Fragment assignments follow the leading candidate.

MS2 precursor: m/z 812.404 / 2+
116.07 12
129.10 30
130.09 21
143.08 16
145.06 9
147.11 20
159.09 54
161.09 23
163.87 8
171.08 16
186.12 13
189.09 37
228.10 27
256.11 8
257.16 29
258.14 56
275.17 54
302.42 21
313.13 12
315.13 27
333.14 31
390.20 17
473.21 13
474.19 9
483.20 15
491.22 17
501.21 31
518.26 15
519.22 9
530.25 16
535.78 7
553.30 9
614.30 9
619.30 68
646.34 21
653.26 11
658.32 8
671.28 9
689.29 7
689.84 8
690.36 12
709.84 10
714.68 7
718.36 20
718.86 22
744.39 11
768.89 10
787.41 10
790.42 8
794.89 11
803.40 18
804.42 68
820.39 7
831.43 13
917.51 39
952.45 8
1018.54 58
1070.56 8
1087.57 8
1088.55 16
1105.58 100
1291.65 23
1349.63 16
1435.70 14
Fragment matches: y1-H2O at 129.10, y1-NH3 at 130.09, internal-GS at 145.06, y1 at 147.11, imm(W) at 159.09, a2 at 161.09, b2-H2O at 171.08, b2 at 189.09, b3-H2O at 228.10, y2-H2O at 257.16, y2-NH3 at 258.14, y2 at 275.17, b4-H2O at 315.13, b4 at 333.14, y3 at 390.20, a5 at 491.22, b5-H2O at 501.21, y4 at 518.26, b5 at 519.22, internal-K[Carbamidomethyl]TQD at 530.25, y9^2 at 553.30, y5 at 619.30, y10^2 at 646.34, b7-H2O at 689.29, y12^2 at 718.36, y12^2 iso1 at 718.86, y13^2 at 768.89, precursor-H2O^2 at 803.40, y6 at 804.42, b8 at 820.39, y7 at 917.51, y8 at 1018.54, y9-H2O at 1087.57, b10-H2O at 1088.55, y9 at 1105.58, b12 at 1349.63, y12 at 1435.70
Best candidate: STGSWSTLK[Carbamidomethyl]TQDQK
Match probability: 0.90
Elemental formula: C68H110N20O26; Calculated monoisotopic mass: 1622.7900 Da; Backbone bonds with an ion: 12 of 13; From protein: Complement factor B (CFB, P00751); Organism: Homo sapiens; Measured neutral mass: 1622.793 Da; Residues whose order the peaks leave open: G3-S4

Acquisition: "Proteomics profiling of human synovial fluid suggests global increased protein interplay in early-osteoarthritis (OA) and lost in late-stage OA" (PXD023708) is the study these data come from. Origin (species): Homo sapiens. Recorded for this sample: material: synovial fluid; clinical group: knee osteoarthritis. For digestion, trypsin was used. The measurements used Q Exactive HF-X as the mass spectrometer and HCD for fragmentation.